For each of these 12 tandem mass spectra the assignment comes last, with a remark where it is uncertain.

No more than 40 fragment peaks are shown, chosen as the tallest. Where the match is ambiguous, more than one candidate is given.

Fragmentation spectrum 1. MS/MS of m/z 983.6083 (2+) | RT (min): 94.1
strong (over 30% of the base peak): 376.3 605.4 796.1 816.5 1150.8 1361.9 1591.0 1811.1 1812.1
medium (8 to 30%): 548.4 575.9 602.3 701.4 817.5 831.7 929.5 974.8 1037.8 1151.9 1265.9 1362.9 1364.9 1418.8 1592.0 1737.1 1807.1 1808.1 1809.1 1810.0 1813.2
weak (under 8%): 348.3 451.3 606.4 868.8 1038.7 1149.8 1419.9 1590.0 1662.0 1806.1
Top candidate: (tmtpro)-APEVDIK(tmtpro)GPK(tmtpro) (confidence 99%)
Modifications: a TMTpro tag on the N-terminus, a TMTpro tag on K7 and a TMTpro tag on K10
Calculated mass: 1965.2080 Da
Protein's organism: Homo sapiens
Residues the ladder does not order: P2-E3
Fragment matches:
y1	451.3
y2	548.4
y3	605.4
y4	1037.8
y5	1150.8
y5++	575.9
y6	1265.9
y7	1364.9
y9	1591.0
y9++	796.1
b1	376.3
b3	602.3
b4	701.4
b5	816.5
b6	929.5
b7	1361.9
b8	1418.8
a1	348.3
precursor-H2O++	974.8
y3 iso1	606.4
b5 iso1	817.5
y4 iso1	1038.7
y5 iso1	1151.9
b7 iso1	1362.9
b8 iso1	1419.9
y9 iso1	1592.0

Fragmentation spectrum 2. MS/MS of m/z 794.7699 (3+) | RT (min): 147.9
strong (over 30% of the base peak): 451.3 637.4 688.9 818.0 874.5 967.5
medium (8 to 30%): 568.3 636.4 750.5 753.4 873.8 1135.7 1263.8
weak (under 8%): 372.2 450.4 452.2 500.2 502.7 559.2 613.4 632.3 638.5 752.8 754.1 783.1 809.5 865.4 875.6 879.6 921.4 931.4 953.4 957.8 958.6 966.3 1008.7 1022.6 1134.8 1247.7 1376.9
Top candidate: (tmtpro)-VEEALAC(cam)AVQELQDAK(tmtpro) (confidence 60%)
Fragment matches:
y1	451.3
y3	637.4
y7	1135.7
y7++	568.3
b9	1247.7
b12++	809.5
b13++	873.8
b14++	931.4
b15-H2O++	957.8
y1 iso1	452.2
y3 iso1	638.5

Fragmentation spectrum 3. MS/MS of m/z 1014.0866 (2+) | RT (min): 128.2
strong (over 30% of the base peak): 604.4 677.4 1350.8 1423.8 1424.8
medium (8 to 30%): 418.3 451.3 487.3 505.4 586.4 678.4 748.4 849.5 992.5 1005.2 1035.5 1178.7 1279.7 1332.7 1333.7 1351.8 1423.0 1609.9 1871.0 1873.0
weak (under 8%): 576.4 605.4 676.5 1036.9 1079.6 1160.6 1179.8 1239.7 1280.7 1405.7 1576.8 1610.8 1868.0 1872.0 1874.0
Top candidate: (tmtpro)-LSVPSGFSVTAPEK(tmtpro) (confidence 99%)
Modifications: a TMTpro tag on the N-terminus and a TMTpro tag on K14
Calculated mass: 2026.1596 Da
Protein's organism: Homo sapiens
Residues the ladder does not order: P4-S5, G6-F7, P12-E13
Fragment matches:
y1	451.3
y3	677.4
y4	748.4
y5	849.5
y7	1035.5
y9	1239.7
y11	1423.8
y13	1609.9
b1	418.3
b2	505.4
b3	604.4
b7	992.5
b8	1079.6
b9	1178.7
b10	1279.7
b11	1350.8
b13	1576.8
y11-H2O	1405.7
b2-H2O	487.3
b3-H2O	586.4
b9-H2O	1160.6
b11-H2O	1332.7
a3	576.4
precursor-H2O++	1005.2
b3 iso1	605.4
y3 iso1	678.4
b9 iso1	1179.8
b10 iso1	1280.7
b11-H2O iso1	1333.7
b11 iso1	1351.8
y11 iso1	1424.8
y13 iso1	1610.8

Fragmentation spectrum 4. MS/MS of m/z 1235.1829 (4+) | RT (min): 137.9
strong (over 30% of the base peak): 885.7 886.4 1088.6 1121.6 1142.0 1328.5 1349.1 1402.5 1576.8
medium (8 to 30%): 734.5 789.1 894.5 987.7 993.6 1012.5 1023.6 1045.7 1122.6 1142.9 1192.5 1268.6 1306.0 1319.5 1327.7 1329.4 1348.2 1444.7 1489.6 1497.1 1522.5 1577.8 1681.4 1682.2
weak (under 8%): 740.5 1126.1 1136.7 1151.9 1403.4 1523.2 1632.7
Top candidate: (tmtpro)-VK(tmtpro)GDADVSVPK(tmtpro)LEGDLTGPSVGVEVPDVELEC(cam)PDAK(tmtpro) (confidence 90%)
Modifications: a TMTpro tag on the N-terminus, a TMTpro tag on K2, a TMTpro tag on K11, carbamidomethylation on C32 and a TMTpro tag on K36
Calculated mass: 4936.6737 Da
Protein's organism: Homo sapiens
Residues the ladder does not order: V1-E13, G14-T17, P19-V21, P26-E29, P33-K36
Fragment matches:
y4	734.5
y5	894.5
y6	1023.6
y7	1136.7
y11	1576.8
b13++	1126.1
b17++	1319.5
b18++	1348.2
b21++	1489.6
b21+++	993.6
b22+++	1012.5
b23+++	1045.7
b24+++	1088.6
b30+++	1306.0
b32+++	1402.5
b10++ or y11++	789.1
y26+++ or b25+++	1121.6
b31+++ or y33+++	1349.1
y26++ or b25++	1681.4
y11 iso1	1577.8

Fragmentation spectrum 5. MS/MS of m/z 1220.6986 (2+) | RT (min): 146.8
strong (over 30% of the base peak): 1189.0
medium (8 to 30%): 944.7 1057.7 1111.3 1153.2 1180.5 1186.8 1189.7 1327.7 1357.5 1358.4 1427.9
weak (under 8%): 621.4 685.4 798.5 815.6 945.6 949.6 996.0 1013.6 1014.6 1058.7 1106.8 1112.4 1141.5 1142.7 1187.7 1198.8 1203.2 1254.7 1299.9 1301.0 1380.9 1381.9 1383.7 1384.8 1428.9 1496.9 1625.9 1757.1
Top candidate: (tmtpro)-VLQGLEIELQSQLSM(ox)K(tmtpro) (confidence 99%)
Modifications: a TMTpro tag on the N-terminus, oxidation on M15 and a TMTpro tag on K16
Calculated mass: 2439.3904 Da
Protein's organism: Homo sapiens
Residues the ladder does not order: V1-L5, S11-K16
Fragment matches:
y6	1013.6
y8	1254.7
y9	1383.7
b5	815.6
b6	944.7
b7	1057.7
b8	1186.8
b9	1299.9
b10	1427.9
b6 iso1	945.6
y6 iso1	1014.6
b7 iso1	1058.7
b8 iso1	1187.7
b9 iso1	1301.0
y9 iso1	1384.8
b10 iso1	1428.9

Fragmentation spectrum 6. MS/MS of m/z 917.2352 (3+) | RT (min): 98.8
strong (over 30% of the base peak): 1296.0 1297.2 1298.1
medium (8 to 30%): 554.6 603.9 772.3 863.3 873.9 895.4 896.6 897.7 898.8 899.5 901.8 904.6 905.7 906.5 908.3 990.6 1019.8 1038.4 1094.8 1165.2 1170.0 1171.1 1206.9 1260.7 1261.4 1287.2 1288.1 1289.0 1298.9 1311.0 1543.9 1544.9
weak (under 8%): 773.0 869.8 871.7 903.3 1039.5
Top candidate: (tmtpro)-GTVIK(tmtpro)VPLK(tmtpro)VEQANNAR (confidence 90%)
Modifications: a TMTpro tag on the N-terminus, a TMTpro tag on K5 and a TMTpro tag on K9
Calculated mass: 2748.6796 Da
Protein's organism: Homo sapiens
Residues the ladder does not order: G1-I4, P7-K9, V10-R17
Fragment matches:
y8	901.8
y11	1543.9
y13++	1038.4
b5++	554.6
b6	1206.9
b6++	603.9
y11 iso1	1544.9

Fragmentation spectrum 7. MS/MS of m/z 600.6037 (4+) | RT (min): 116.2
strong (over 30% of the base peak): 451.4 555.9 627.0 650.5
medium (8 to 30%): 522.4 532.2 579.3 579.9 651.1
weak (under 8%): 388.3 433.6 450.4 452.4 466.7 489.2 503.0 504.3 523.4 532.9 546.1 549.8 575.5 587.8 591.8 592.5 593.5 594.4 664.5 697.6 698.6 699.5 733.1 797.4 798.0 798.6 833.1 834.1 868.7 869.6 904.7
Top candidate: (tmtpro)-IK(tmtpro)VAEDEAEAAAAAK(tmtpro) (confidence 99%)
Modifications: a TMTpro tag on the N-terminus, a TMTpro tag on K2 and a TMTpro tag on K15
Calculated mass: 2398.3889 Da
Protein's organism: Homo sapiens
Residues the ladder does not order: I1-E7, E9-A10
Fragment matches:
y1	451.4
y2	522.4
y3	593.5
y4	664.5
b7++	697.6
b8++	733.1
b10++	833.1
b11++	868.7
y1 iso1	452.4
y2 iso1	523.4
y3 iso1	594.4

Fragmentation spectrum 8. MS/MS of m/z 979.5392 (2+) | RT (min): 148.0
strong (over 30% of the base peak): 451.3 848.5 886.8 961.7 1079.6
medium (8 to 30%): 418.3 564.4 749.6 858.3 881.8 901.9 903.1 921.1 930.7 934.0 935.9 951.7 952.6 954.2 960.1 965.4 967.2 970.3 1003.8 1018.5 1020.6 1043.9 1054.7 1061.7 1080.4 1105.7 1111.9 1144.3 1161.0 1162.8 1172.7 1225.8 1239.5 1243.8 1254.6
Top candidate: (tmtpro)-C(cam)WMDALELALK(tmtpro) (confidence 70%)
Fragment matches:
y1	451.3
y2	564.4
y7	1061.7

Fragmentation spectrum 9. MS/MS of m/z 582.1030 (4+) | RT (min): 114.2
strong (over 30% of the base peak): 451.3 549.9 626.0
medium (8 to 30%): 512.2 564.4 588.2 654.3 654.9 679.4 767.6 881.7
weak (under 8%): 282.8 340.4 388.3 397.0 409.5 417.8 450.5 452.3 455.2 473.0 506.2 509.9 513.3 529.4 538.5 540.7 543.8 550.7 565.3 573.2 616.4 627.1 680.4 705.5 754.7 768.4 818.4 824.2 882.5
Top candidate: (tmtpro)-VEGDLK(tmtpro)GPEIDIK(tmtpro) (confidence 99%)
Modifications: a TMTpro tag on the N-terminus, a TMTpro tag on K6 and a TMTpro tag on K13
Calculated mass: 2324.3773 Da
Protein's organism: Homo sapiens
Residues the ladder does not order: V1-D4, L5-K6, P8-E9
Fragment matches:
y1	451.3
y2	564.4
y3	679.4
y4++	397.0
y6++	509.9
y7++	538.5
b4	705.5
b6++	626.0
b7++	654.3
b9++	767.6
b10++	824.2
b11++	881.7
y7-H2O++	529.4
y1 iso1	452.3
y2 iso1	565.3
y3 iso1	680.4

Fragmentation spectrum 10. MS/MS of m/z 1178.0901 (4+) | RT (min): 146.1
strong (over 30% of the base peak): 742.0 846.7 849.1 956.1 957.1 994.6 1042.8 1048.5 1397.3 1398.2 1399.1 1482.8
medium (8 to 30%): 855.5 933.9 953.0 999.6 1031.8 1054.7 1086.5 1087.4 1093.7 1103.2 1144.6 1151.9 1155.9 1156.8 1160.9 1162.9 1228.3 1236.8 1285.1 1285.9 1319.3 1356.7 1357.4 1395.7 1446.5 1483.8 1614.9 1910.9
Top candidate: (tmtpro)-YLPVGC(cam)VTFQNISSNVLEESAVSDDVVSPDEEGIC(cam)SGK(tmtpro) (confidence 60%)
Fragment matches:
y7	1054.7
y10	1395.7
y11	1482.8
y11++	742.0
y15	1910.9
y15++	956.1
y16++	999.6
b6	994.6
b7	1093.7
b12++	849.1
b16++	1042.8
b19++	1228.3
b22++	1356.7
y11 iso1	1483.8

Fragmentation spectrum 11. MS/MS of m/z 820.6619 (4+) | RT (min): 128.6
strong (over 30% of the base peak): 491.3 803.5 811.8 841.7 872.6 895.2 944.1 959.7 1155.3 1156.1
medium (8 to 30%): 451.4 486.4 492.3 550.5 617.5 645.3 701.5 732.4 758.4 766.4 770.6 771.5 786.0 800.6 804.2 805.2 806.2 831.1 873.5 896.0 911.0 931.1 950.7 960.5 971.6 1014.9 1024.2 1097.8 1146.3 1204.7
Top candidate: (tmtpro)-SVPGLNVDM(ox)EEEEEEEDIDHLVK(tmtpro) (confidence 99%)
Modifications: a TMTpro tag on the N-terminus, oxidation on M9 and a TMTpro tag on K23
Calculated mass: 3278.5997 Da
Protein's organism: Homo sapiens
Residues the ladder does not order: S1-V2, P3-G4, E15-D19, H20-L21
Fragment matches:
y1	451.4
y2	550.5
y4	800.6
y9++	701.5
y12++	895.2
y13++	959.7
y14++	1024.2
y15++	1097.8
y16++	1155.3
y16+++	770.6
y17++	1204.7
y17+++	803.5
y18+++	841.7
b2	491.3
b4	645.3
b5	758.4
b6	872.6
b7	971.6
b7++	486.4
y13-H2O++	950.7
b9++ or a4	617.5
b2 iso1	492.3

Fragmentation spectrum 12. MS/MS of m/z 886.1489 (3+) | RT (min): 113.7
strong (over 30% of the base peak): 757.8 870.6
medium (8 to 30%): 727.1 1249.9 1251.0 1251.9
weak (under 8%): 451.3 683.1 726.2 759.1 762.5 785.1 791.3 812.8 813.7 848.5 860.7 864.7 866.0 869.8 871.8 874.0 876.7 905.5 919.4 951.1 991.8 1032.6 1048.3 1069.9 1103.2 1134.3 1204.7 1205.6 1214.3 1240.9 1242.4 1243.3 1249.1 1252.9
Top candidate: (tmtpro)-QELTEK(tmtpro)DATIASLEETNR (confidence 90%)
Modifications: a TMTpro tag on the N-terminus and a TMTpro tag on K6
Calculated mass: 2655.4212 Da
Protein's organism: Homo sapiens
Residues the ladder does not order: Q1-E5, K6-D7, A8-T9, S12-E14, E15-R18
Fragment matches:
y7	848.5
y8	919.4
y9	1032.6
y11	1204.7
y13++	876.7
b7++	727.1
b10++	869.8
b14++	1069.9
y11 iso1	1205.6

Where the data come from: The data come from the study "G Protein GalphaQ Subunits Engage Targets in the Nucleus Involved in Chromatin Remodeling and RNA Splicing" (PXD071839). Species sampled: Homo sapiens. Sample details: strain: HEK293A; material: cells; extract: streptavidin pulldown of biotinylated proteins; multiplexed conditions: Galphaq(Q209L)-TurboID, Galphaq(wild type)-TurboID, TurboID-CaaX control. Enzyme used for proteolysis: trypsin. The instrument was Orbitrap Fusion, and the fragmentation method was CID. Fragments were measured at unit resolution, so match them within 0.5 m/z.